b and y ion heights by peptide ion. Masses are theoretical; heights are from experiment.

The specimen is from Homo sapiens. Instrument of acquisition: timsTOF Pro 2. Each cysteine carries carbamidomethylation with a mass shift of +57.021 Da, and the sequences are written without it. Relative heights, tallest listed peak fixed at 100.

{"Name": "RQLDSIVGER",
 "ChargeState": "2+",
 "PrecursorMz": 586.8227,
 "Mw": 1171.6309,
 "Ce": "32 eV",
 "MZ": [513.2780, 573.3355, 660.3675, 713.3940, 775.3945, 812.4625, 888.4785, 998.5266, 1016.5371],
 "int": [98, 32, 77, 43, 100, 31, 52, 50, 60],
 "label": ["b(4)", "y(5)", "y(6)", "b(6)", "y(7)", "b(7)", "y(8)", "b(9)", "y(9)"]}

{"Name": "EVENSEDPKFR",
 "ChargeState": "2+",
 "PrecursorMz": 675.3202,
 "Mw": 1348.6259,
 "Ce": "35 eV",
 "MZ": [547.3351, 559.2358, 662.3621, 688.2784, 791.4046, 803.3054, 878.4366, 992.4796, 1121.5222, 1175.5215],
 "int": [100, 54, 49, 31, 39, 42, 30, 38, 50, 39],
 "label": ["y(4)", "b(5)", "y(5)", "b(6)", "y(6)", "b(7)", "y(7)", "y(8)", "y(9)", "b(10)"]}

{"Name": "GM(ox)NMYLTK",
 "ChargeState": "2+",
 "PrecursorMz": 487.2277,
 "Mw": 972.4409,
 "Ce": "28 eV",
 "MZ": [248.1605, 319.1071, 361.2445, 450.1476, 524.3079, 613.2109, 655.3484, 726.2949, 769.3913],
 "int": [92, 68, 32, 59, 86, 100, 56, 7, 91],
 "label": ["y(2)", "b(3)", "y(3)", "b(4)", "y(4)", "b(5)", "y(5)", "b(6)", "y(6)"]}

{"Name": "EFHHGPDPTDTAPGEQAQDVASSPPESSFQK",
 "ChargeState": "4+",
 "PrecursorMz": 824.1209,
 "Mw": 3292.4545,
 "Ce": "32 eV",
 "MZ": [509.2718, 596.3038, 653.2784, 822.3992, 1006.4840],
 "int": [65, 68, 97, 100, 54],
 "label": ["y(4)", "y(5)", "b(12)++", "y(7)", "y(9)"]}

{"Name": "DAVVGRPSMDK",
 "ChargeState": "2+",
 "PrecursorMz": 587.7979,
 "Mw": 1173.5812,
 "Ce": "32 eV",
 "MZ": [286.1397, 577.2650, 733.3661, 782.4155, 790.3876, 889.4560, 913.4560, 988.5244, 1028.4829],
 "int": [90, 40, 78, 100, 82, 19, 47, 82, 71],
 "label": ["b(3)", "y(5)", "y(6)", "b(8)", "y(7)", "y(8)", "b(9)", "y(9)", "b(10)"]}

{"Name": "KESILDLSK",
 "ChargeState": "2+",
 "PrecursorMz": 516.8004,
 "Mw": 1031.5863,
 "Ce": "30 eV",
 "MZ": [347.2289, 458.2609, 462.2558, 571.3450, 575.3399, 686.3719, 688.4240, 775.4560, 799.4560, 886.4880, 904.4986],
 "int": [100, 68, 64, 38, 23, 38, 37, 91, 40, 40, 83],
 "label": ["y(3)", "b(4)", "y(4)", "b(5)", "y(5)", "b(6)", "y(6)", "y(7)", "b(7)", "b(8)", "y(8)"]}

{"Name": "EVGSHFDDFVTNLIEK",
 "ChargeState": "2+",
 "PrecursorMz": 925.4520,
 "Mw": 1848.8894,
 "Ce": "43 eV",
 "MZ": [502.3235, 510.2307, 657.2991, 717.4141, 887.3530, 963.5510, 1034.4214, 1133.4899, 1193.6049, 1340.6732, 1461.6644],
 "int": [44, 100, 39, 92, 46, 56, 15, 8, 53, 27, 32],
 "label": ["y(4)", "b(5)", "b(6)", "y(6)", "b(8)", "y(8)", "b(9)", "b(10)", "y(10)", "y(11)", "b(13)"]}

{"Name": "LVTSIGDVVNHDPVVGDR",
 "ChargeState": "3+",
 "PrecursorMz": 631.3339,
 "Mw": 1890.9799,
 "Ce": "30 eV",
 "MZ": [213.1598, 290.1459, 314.2074, 347.1674, 401.2395, 446.2358, 504.7465, 554.2807, 568.3090, 571.3450, 603.8149, 642.3569, 661.3284, 689.8391, 723.8830, 746.3812, 757.3839, 789.8972, 840.4210, 884.5088, 889.9552, 894.4428, 998.5517, 1008.4857, 1107.5542, 1206.6226, 1378.6710],
 "int": [42, 14, 14, 19, 24, 31, 40, 27, 26, 21, 41, 41, 25, 100, 30, 91, 23, 51, 67, 32, 41, 27, 17, 35, 16, 4, 13],
 "label": ["b(2)", "y(2)", "b(3)", "y(3)", "b(4)", "y(4)", "y(9)++", "y(10)++", "b(11)++", "b(6)", "y(11)++", "y(6)", "y(12)++", "y(13)++", "b(14)++", "y(14)++", "y(7)", "y(15)++", "y(16)++", "b(9)", "y(17)++", "y(8)", "b(10)", "y(9)", "y(10)", "y(11)", "y(13)"]}

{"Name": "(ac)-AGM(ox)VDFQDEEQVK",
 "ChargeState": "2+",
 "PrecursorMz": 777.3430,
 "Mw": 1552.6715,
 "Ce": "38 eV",
 "MZ": [318.1118, 374.2398, 417.1802, 503.2824, 532.2072, 679.2756, 747.3519, 875.4105, 1022.4789, 1051.4037, 1137.5059, 1236.5742],
 "int": [49, 35, 77, 48, 63, 38, 85, 35, 9, 27, 100, 75],
 "label": ["b(3)", "y(3)", "b(4)", "y(4)", "b(5)", "b(6)", "y(6)", "y(7)", "y(8)", "b(9)", "y(9)", "y(10)"]}

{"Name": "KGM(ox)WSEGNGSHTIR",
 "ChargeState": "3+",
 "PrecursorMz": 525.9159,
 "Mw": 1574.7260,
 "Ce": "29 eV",
 "MZ": [525.7191, 526.3096, 606.2704, 613.3416, 670.3631, 792.3345],
 "int": [30, 100, 41, 34, 59, 56],
 "label": ["b(10)++", "y(4)", "b(5)", "y(5)", "y(6)", "b(7)"]}

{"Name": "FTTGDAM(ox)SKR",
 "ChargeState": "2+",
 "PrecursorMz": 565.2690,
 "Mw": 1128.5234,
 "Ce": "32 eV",
 "MZ": [249.1234, 723.3454, 740.2920, 780.3669, 881.4146, 982.4622],
 "int": [51, 69, 24, 59, 100, 15],
 "label": ["b(2)", "y(6)", "b(7)", "y(7)", "y(8)", "y(9)"]}

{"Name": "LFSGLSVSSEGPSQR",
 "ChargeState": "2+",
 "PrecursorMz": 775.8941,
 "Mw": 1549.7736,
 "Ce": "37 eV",
 "MZ": [405.2133, 487.2623, 544.2838, 605.3293, 673.3264, 704.3978, 760.3584, 847.3904, 946.4589, 1007.5044, 1033.4908, 1290.6284],
 "int": [43, 32, 54, 31, 16, 9, 100, 53, 41, 24, 41, 40],
 "label": ["b(4)", "y(4)", "y(5)", "b(6)", "y(6)", "b(7)", "y(7)", "y(8)", "y(9)", "b(10)", "y(10)", "y(13)"]}

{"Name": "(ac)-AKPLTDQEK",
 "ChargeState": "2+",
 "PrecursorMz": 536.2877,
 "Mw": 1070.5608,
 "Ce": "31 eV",
 "MZ": [339.2027, 404.2140, 452.2867, 519.2409, 620.2886, 668.3614, 733.3727, 830.4254, 925.4625, 958.5204],
 "int": [18, 13, 40, 30, 19, 25, 38, 100, 13, 17],
 "label": ["b(3)", "y(3)", "b(4)", "y(4)", "y(5)", "b(6)", "y(6)", "y(7)", "b(8)", "y(8)"]}

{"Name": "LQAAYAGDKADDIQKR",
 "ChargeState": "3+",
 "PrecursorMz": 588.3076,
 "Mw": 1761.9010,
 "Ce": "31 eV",
 "MZ": [242.1499, 313.1870, 384.2242, 487.2749, 544.3566, 573.2991, 608.8177, 659.3835, 690.3493, 725.8679, 761.3864, 774.4105, 845.4476, 973.5425, 1145.5909],
 "int": [70, 59, 27, 100, 45, 51, 80, 43, 86, 52, 96, 48, 60, 20, 50],
 "label": ["b(2)", "b(3)", "b(4)", "y(8)++", "y(4)", "y(10)++", "y(11)++", "y(5)", "y(12)++", "y(13)++", "y(14)++", "y(6)", "y(7)", "y(8)", "y(10)"]}